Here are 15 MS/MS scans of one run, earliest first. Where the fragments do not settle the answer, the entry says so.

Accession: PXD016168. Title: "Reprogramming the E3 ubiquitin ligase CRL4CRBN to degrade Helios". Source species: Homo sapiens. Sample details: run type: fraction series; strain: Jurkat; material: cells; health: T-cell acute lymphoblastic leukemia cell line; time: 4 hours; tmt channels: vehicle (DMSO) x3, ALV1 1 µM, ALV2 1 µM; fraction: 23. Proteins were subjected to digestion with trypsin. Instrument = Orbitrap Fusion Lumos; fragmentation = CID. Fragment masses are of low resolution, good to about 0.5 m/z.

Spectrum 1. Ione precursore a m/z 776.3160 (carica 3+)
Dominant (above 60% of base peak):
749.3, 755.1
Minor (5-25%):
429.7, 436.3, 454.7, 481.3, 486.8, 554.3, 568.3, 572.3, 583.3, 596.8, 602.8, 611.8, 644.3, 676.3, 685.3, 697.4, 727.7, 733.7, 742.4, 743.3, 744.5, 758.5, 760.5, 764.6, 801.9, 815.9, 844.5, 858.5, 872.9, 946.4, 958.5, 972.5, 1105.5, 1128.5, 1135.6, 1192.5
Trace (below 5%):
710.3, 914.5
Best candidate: [TMT6plex]-GGHM[Oxidation]DDGGYSMNFNM[Dioxidation]SSSR
Confidence in the match: 15%
Alternatives: [TMT6plex]-GGHMDDGGYSM[Dioxidation]NFNM[Oxidation]SSSR - 10%; [TMT6plex]-GGHM[Oxidation]DDGGYSM[Dioxidation]NFNMSSSR - 10%
Positional isomers that this scan does not fully resolve.
Neutral mass: 2325.926 Da
Peak annotations, assuming the first:
  429.7 b6++
  436.3 y4
  481.3 b3
  486.8 b8++
  568.3 b9++
  596.8 y10++
  602.8 b10-H2O++
  611.8 b10++
  743.3 b5
  744.5 b5 isotope
  858.5 b6
  946.4 b15++
  972.5 b8
  1105.5 y9
  1135.6 b9
  1192.5 y10

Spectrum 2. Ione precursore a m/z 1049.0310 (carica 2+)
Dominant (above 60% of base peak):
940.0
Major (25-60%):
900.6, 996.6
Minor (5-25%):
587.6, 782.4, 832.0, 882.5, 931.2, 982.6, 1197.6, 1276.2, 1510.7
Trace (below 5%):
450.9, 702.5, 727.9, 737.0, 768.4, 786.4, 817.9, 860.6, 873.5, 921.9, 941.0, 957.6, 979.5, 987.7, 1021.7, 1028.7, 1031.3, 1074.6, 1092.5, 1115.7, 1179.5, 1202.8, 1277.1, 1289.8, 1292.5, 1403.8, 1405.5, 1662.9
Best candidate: [TMT6plex]-K[TMT6plex]PTDGASSSNC[Carbamidomethyl]VTDIS
Confidence in the match: 99%
Alternatives: none close
Error: +0.6 ppm
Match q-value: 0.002
Neutral mass: 2096.047 Da
Order taken from the database: P2-D4, T13-D14
Peak annotations:
  587.6 b1
  702.5 b10++
  768.4 b3-NH3
  782.4 b11++
  832.0 b12++
  882.5 b13++ or b4-H2O
  900.6 b4
  931.2 b14-H2O++
  940.0 b14++
  957.6 b5
  982.6 y9
  996.6 b15++
  1028.7 b6
  1115.7 b7
  1197.6 y12
  1202.8 b8
  1289.8 b9
  1403.8 b10
  1510.7 y15
  1662.9 b12

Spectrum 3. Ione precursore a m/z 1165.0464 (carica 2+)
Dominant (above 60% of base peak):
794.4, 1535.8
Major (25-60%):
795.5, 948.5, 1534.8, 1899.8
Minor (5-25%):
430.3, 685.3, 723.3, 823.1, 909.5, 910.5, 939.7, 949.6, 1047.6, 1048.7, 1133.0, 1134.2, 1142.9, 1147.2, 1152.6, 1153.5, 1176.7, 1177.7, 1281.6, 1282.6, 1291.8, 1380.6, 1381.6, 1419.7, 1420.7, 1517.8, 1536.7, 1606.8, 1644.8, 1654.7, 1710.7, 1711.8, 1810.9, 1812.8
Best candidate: [TMT6plex]-SLSTGGSEVENEDAGFSAADR via the M+1 peak
Confidence in the match: 50%
Alternatives: [TMT6plex]-SLSTGGSEVEN[Deamidated]EDAGFSAADR - 40%
The 1 Da shift has two readings: isotope or deamidation.
Neutral mass: 2328.078 Da (M+1 peak)
Peak annotations, assuming the first:
  430.3 b2
  723.3 y7
  794.4 y8
  795.5 y8 isotope
  909.5 y9
  948.5 b8
  949.6 b8 isotope
  1047.6 b9
  1152.6 y11
  1176.7 b10
  1177.7 b10 isotope
  1281.6 y12
  1380.6 y13
  1381.6 y13 isotope
  1419.7 b12
  1517.8 b13-NH3
  1534.8 b13
  1644.8 b15-H2O
  1710.7 y17

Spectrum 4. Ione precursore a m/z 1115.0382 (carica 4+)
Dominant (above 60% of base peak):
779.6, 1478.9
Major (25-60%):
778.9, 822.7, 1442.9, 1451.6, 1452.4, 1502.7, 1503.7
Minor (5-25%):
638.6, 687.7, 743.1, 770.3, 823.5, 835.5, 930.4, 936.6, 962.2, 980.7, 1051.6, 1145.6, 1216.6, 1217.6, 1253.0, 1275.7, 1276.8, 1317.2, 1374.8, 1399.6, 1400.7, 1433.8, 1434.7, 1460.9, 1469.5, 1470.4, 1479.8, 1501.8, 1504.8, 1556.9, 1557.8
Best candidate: [TMT6plex]-NVQQDN[Deamidated]SEAGTQPQVQTDAQQTSQSPPSPELTSEENK[TMT6plex]
Confidence in the match: 25%
Alternatives: [TMT6plex]-N[Deamidated]VQQDNSEAGTQPQVQTDAQQTSQSPPSPELTSEENK[TMT6plex] - 20%; [TMT6plex]-NVQQ[Deamidated]DNSEAGTQPQVQTDAQQTSQSPPSPELTSEENK[TMT6plex] - 10%; [TMT6plex]-NVQ[Deamidated]QDNSEAGTQPQVQTDAQQTSQSPPSPELTSEENK[TMT6plex] - 10%
Positional isomers that this scan does not fully resolve.
Neutral mass: 4456.124 Da
Peak annotations, assuming the first:
  638.6 y9++
  778.9 y12++
  822.7 y13++
  835.5 y5
  936.6 y6
  980.7 y16++
  1145.6 b8
  1216.6 b9
  1217.6 b9 isotope
  1275.7 y9
  1276.8 y9 isotope
  1374.8 b11
  1451.6 b25++
  1502.7 b12
  1503.7 b12 isotope
  1556.9 y12

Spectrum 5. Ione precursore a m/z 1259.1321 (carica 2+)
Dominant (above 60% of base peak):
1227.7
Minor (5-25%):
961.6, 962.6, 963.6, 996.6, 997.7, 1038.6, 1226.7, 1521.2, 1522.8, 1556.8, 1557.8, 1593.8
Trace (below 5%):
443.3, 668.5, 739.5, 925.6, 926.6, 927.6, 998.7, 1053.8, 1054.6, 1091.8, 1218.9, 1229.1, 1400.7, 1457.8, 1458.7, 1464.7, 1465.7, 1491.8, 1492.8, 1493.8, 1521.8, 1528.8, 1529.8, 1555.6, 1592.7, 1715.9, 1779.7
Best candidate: [TMT6plex]-AAAPQAWAGPM[Oxidation]EEPPQAQAPPR via the M+1 peak
Confidence in the match: 35%
Alternatives: [TMT6plex]-AAAPQAWAGPM[Oxidation]EEPPQAQ[Deamidated]APPR - 30%; [TMT6plex]-AAAPQAWAGPM[Oxidation]EEPPQ[Deamidated]AQAPPR - 25%
The 1 Da shift has two readings: isotope or deamidation.
Neutral mass: 2516.250 Da (M+1 peak)
Peak annotations, assuming the first:
  443.3 b3
  668.5 b5
  739.5 b6
  925.6 b7
  961.6 y9
  996.6 b8
  1053.8 b9

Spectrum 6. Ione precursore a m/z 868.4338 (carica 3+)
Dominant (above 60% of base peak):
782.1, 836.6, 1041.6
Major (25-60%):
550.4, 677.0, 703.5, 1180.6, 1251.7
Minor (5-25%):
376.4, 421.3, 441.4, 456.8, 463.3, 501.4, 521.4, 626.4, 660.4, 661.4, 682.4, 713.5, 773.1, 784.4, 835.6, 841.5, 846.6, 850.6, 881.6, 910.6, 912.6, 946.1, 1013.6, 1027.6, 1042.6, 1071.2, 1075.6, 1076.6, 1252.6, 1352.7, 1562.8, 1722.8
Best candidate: [TMT6plex]-EAAPDAGAEPITAD[Dehydrated]SDPAYSSK[TMT6plex]
Confidence in the match: 30%
Alternatives: [TMT6plex]-EAAPDAGAEPIT[Dehydrated]ADSDPAYSSK[TMT6plex] - 30%; [TMT6plex]-EAAPDAGAEPITADSD[Dehydrated]PAYSSK[TMT6plex] - 25%
Positional isomers that this scan does not fully resolve.
Neutral mass: 2602.280 Da
Peak annotations, assuming the first:
  376.4 y1
  421.3 b7++
  441.4 y6++
  456.8 b8++
  463.3 y2
  501.4 b3
  521.4 b9++
  550.4 y3
  626.4 b11++ or y10++
  677.0 y11++ or b12++
  703.5 b13-H2O++
  713.5 y4 or b5
  773.1 y13-H2O++
  782.1 y13++
  784.4 b6 or y5
  841.5 b7
  846.6 y14++
  881.6 y6
  912.6 b8
  1013.6 a9
  1027.6 b19++
  1041.6 b9
  1042.6 b9 isotope
  1071.2 b20++
  1180.6 y9
  1251.7 y10
  1252.6 y10 isotope
  1352.7 y11 or b12
  1562.8 y13
  1722.8 b16

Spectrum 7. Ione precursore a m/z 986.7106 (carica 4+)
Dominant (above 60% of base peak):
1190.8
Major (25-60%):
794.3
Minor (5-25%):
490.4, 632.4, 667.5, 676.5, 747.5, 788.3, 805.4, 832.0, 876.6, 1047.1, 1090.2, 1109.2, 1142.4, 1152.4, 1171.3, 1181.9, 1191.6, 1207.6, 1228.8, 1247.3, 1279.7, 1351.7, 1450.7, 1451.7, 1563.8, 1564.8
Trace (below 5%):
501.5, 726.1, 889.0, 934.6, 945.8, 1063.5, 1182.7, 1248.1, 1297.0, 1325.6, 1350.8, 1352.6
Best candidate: [TMT6plex]-SALMDESEDSGVIPGSHSENALHASEEEEGEGGK[TMT6plex] via the M+1 peak
Confidence in the match: 85%
Alternatives: none close
Neutral mass: 3942.813 Da (M+1 peak)
Order taken from the database: S1-L3, S7-D9, S10-G11, P14-L22, S25-E26, G30-E31, G32-K34
Peak annotations:
  490.4 y3
  501.5 b3
  632.4 b4
  676.5 y5
  747.5 b5
  794.3 y21+++
  805.4 y6
  832.0 y22+++
  876.6 b6
  934.6 y7
  1063.5 y8
  1090.2 b29+++
  1181.9 y21-H2O++
  1190.8 y21++
  1207.6 b9
  1228.8 b22++
  1247.3 y22++
  1279.7 y10
  1350.8 y11
  1351.7 b11
  1352.6 b11 isotope
  1450.7 b12
  1451.7 b12 isotope
  1563.8 b13
  1564.8 b13 isotope

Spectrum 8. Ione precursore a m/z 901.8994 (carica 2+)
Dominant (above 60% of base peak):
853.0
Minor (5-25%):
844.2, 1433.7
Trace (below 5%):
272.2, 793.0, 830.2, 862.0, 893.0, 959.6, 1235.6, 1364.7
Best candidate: [TMT6plex]-QNTAWEFEES[Phospho]PR
Confidence in the match: 85%
Alternatives: none close
Error: -1.8 ppm
Neutral mass: 1801.784 Da
Order taken from the database: Q1-W5, F7-E8, P11-R12
Peak annotations:
  272.2 y2
  830.2 b5
  844.2 y6
  853.0 parent-H3PO4++
  959.6 b6
  1235.6 b8
  1364.7 b9
  1433.7 b10-H3PO4

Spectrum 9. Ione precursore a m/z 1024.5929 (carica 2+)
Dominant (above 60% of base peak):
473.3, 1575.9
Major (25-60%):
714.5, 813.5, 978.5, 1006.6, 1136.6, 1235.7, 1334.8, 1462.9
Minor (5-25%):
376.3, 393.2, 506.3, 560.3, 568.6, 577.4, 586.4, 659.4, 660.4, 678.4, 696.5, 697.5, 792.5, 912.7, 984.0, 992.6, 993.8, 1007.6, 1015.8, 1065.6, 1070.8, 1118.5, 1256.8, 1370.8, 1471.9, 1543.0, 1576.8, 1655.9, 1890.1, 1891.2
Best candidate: [TMT6plex]-YIATNGESAVVQLPK[TMT6plex]
Confidence in the match: 99%
Alternatives: none close
Error: -0.3 ppm
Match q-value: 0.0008
Neutral mass: 2047.171 Da
Order taken from the database: G6-E7
Peak annotations:
  376.3 y1
  393.2 b1
  473.3 y2
  506.3 b2
  577.4 b3
  586.4 y3
  678.4 b4
  696.5 y4-H2O
  697.5 y4-NH3
  714.5 y4
  792.5 b5
  813.5 y5
  912.7 y6
  978.5 b7
  1015.8 parent-H2O++
  1065.6 b8
  1070.8 y8
  1118.5 b9-H2O
  1136.6 b9
  1235.7 b10
  1256.8 y10
  1334.8 b11
  1370.8 y11
  1462.9 b12
  1471.9 y12
  1543.0 y13
  1575.9 b13
  1576.8 b13 isotope
  1655.9 y14 or b14-NH3

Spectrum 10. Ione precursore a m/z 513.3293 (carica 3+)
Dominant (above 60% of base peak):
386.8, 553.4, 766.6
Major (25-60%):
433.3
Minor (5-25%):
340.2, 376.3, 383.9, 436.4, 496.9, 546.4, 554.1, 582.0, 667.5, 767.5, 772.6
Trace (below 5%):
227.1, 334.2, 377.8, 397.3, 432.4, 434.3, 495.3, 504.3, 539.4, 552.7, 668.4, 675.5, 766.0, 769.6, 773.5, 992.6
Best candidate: [TMT6plex]-GAPVIVPELGK[TMT6plex]
Confidence in the match: 99%
Alternatives: none close
Error: +1.0 ppm
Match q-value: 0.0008
Neutral mass: 1536.966 Da
Order taken from the database: G1-I5
Peak annotations:
  334.2 b5++
  340.2 b2-H2O
  376.3 y1
  377.8 y5-H2O++
  383.9 b6++
  386.8 y5++
  432.4 b7++
  433.3 y2
  434.3 y2 isotope
  436.4 y6++
  496.9 b8++
  546.4 y3
  553.4 b9++
  582.0 b10++ or y9-H2O++
  667.5 b5
  668.4 b5 isotope
  675.5 y4
  766.6 b6
  767.5 b6 isotope
  772.6 y5
  773.5 y5 isotope
  992.6 b8

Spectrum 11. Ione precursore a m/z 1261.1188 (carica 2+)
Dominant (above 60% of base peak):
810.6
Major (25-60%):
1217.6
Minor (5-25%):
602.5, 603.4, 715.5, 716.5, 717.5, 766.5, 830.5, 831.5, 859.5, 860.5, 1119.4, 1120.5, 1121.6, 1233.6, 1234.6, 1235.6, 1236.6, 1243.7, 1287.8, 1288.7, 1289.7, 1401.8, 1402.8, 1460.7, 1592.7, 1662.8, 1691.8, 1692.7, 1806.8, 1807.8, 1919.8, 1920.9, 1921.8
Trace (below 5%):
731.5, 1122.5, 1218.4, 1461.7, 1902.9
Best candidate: [TMT6plex]-EIEEEMEN[Deamidated]PEMVDLPEK[TMT6plex] via the M+1 peak
Confidence in the match: 75%
Alternatives: [TMT6plex]-EIEEEMENPEMVDLPEK[TMT6plex] via the M+2 peak - 10%
The 1 Da shift has two readings: isotope or deamidation.
Neutral mass: 2520.223 Da (M+1 peak)
Peak annotations, assuming the first:
  602.5 y3
  715.5 y4
  830.5 y5
  831.5 a5 or y12++
  859.5 b5
  1119.4 b7
  1120.5 b7 isotope
  1217.6 b8-NH3
  1234.6 b8
  1401.8 y10
  1460.7 b10
  1461.7 b10 isotope
  1662.8 a12
  1902.9 y14-NH3
  1919.8 y14
  1920.9 y14 isotope

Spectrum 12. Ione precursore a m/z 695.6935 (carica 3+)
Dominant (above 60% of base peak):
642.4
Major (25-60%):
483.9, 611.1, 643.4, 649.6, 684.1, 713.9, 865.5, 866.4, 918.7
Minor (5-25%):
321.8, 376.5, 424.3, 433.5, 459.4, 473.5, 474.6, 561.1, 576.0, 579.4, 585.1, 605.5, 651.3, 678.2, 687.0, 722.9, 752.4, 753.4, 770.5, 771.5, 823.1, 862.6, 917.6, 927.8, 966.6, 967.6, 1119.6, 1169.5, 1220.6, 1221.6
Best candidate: [TMT6plex]-C[Carbamidomethyl]FNTLTN[Deamidated]SFQPSLLGR
Confidence in the match: 75%
Alternatives: [TMT6plex]-C[Carbamidomethyl]FNTLTNSFQ[Deamidated]PSLLGR - 10%
Positional isomers that this scan does not fully resolve.
Neutral mass: 2084.059 Da
Peak annotations, assuming the first:
  321.8 y6++
  433.5 b5++
  459.4 y8++
  483.9 b6++
  576.0 b8-H2O++
  585.1 b8++
  611.1 y11++
  642.4 y6
  649.6 b9-H2O++
  651.3 b3
  752.4 b4
  753.4 b4 isotope
  770.5 y7
  771.5 y7 isotope
  865.5 b5
  917.6 y8
  918.7 b14-H2O++
  927.8 b14++
  966.6 b6
  967.6 b6 isotope
  1119.6 y10
  1220.6 y11

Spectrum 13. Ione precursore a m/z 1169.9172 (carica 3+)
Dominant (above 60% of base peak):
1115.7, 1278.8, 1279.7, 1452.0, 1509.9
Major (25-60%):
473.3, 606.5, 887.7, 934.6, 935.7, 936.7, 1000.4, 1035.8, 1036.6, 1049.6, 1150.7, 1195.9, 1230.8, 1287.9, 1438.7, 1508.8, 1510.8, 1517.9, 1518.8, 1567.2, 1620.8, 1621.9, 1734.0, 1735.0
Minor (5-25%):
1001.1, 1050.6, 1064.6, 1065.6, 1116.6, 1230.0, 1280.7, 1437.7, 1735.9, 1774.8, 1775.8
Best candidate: [TMT6plex]-GADINYANVDGLTALH[Oxidation]QAC[Carbamidomethyl]IDDNVDMVK[TMT6plex] via the M+1 peak
Confidence in the match: 25%
Alternatives: none close
Neutral mass: 3506.730 Da (M+1 peak)
Peak annotations:
  473.3 b3
  606.5 y3
  934.6 y6
  935.7 y6 isotope
  1000.4 b17++
  1035.8 b18++
  1049.6 y7
  1050.6 y7 isotope
  1115.7 b19++
  1230.0 b21++ or y20++
  1437.7 y10
  1508.8 y11
  1517.9 y25++

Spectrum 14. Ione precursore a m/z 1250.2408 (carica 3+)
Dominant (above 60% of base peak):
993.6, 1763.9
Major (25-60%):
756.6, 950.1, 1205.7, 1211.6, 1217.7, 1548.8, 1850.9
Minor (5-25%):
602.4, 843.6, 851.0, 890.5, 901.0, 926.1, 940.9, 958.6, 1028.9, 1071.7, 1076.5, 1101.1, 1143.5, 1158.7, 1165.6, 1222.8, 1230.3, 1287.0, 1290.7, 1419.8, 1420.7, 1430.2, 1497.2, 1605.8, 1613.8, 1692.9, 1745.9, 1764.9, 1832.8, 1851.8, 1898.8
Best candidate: [TMT6plex]-ALSEEMADTLEEGSASPTS[Phospho]PDYSLDSPGPEK[TMT6plex]
Confidence in the match: 65%
Alternatives: [TMT6plex]-ALSEEMADTLEEGSASPTSPDY[Phospho]SLDSPGPEK[TMT6plex] - 20%; [TMT6plex]-ALSEEMADTLEEGSASPTSPDYS[Phospho]LDSPGPEK[TMT6plex] - 5%
Positional isomers that this scan does not fully resolve.
Neutral mass: 3747.701 Da
Peak annotations, assuming the first:
  602.4 y3
  756.6 y5
  843.6 y6
  851.0 y13++
  890.5 b6
  901.0 y15-H3PO4++
  926.1 b16++
  950.1 y15++
  958.6 y7
  993.6 y16++
  1028.9 y17++
  1071.7 y8
  1076.5 b8
  1101.1 y19++
  1158.7 y9
  1165.6 y20++ or b21-H3PO4++
  1205.7 b21-H2O++
  1217.7 parent-H3PO4+++
  1230.3 y21++
  1287.0 y22++ or b22-H2O++
  1290.7 b10
  1419.8 b11
  1420.7 b11 isotope
  1430.2 y25++
  1548.8 b12
  1605.8 b13
  1613.8 b29-H2O++
  1692.9 b14
  1745.9 b15-H2O
  1763.9 b15
  1764.9 b15 isotope
  1832.8 b16-H2O
  1850.9 b16
  1851.8 b16 isotope
  1898.8 y15

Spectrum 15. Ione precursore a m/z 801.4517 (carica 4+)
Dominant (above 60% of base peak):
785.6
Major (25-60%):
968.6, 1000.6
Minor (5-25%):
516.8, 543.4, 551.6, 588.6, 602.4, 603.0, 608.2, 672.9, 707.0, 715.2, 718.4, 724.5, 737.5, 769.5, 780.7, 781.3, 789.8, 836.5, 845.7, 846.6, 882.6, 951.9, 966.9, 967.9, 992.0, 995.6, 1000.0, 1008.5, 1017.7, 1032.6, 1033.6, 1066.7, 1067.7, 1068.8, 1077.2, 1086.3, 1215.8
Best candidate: [TMT6plex]-ISIPELLAHPYVQIQTHPVNQM[Oxidation]AK[TMT6plex] via the M+1 peak
Confidence in the match: 55%
Alternatives: [TMT6plex]-ISIPELLAHPYVQ[Deamidated]IQTHPVNQM[Oxidation]AK[TMT6plex] - 20%; [TMT6plex]-ISIPELLAHPYVQIQ[Deamidated]THPVNQM[Oxidation]AK[TMT6plex] - 10%
Neutral mass: 3201.778 Da (M+1 peak)
Peak annotations, assuming the first:
  516.8 y7++
  543.4 b3
  602.4 b9++
  769.5 b5
  789.8 b19+++
  836.5 y5
  882.6 b6
  995.6 b7
  1000.0 y15++
  1032.6 y7
  1033.6 y7 isotope
  1066.7 b8
  1067.7 b8 isotope